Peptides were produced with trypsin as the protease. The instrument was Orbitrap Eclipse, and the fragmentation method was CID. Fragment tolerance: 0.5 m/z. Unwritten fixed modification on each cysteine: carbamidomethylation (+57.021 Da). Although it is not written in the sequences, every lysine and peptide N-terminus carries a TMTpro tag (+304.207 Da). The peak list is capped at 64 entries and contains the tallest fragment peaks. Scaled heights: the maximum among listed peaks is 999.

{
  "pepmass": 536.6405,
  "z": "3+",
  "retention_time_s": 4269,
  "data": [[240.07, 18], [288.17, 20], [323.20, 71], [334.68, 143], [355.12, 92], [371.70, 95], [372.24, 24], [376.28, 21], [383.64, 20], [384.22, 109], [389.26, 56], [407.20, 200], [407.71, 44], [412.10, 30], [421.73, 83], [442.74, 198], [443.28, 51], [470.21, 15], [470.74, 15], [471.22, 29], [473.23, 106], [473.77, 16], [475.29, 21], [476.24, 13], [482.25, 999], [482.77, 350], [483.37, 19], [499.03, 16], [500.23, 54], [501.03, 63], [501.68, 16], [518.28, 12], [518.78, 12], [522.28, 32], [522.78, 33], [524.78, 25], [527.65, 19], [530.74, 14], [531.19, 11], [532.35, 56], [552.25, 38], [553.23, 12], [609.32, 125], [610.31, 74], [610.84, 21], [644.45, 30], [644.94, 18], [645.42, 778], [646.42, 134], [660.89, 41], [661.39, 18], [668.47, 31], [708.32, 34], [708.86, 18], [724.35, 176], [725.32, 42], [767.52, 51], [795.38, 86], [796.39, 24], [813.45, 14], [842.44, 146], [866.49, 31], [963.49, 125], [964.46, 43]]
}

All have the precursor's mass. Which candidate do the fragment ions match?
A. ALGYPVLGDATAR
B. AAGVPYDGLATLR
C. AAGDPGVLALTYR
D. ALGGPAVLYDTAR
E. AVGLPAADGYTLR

Choose E, AVGLPAADGYTLR. How many b and y ions match? 1 for A, 4 for B, 3 for C, 1 for D and 14 for E.

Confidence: secure
Fragment annotation: b5++ at 371.70, y3-NH3 at 372.24, b1 at 376.28, y3 at 389.26, b6++ at 407.20, b7++ at 442.74, y9-H2O++ at 473.23, b2 at 475.29, y9++ at 482.25, b8++ at 500.23, b3 at 532.35, y4 at 552.25, y4 isotope at 553.23, y5 at 609.32, b4 at 645.42, b4 isotope at 646.42, b11++ at 660.89, y6 at 724.35, y6 isotope at 725.32, y7 at 795.38, y7 isotope at 796.39, y8 at 866.49, y9 at 963.49, y9 isotope at 964.46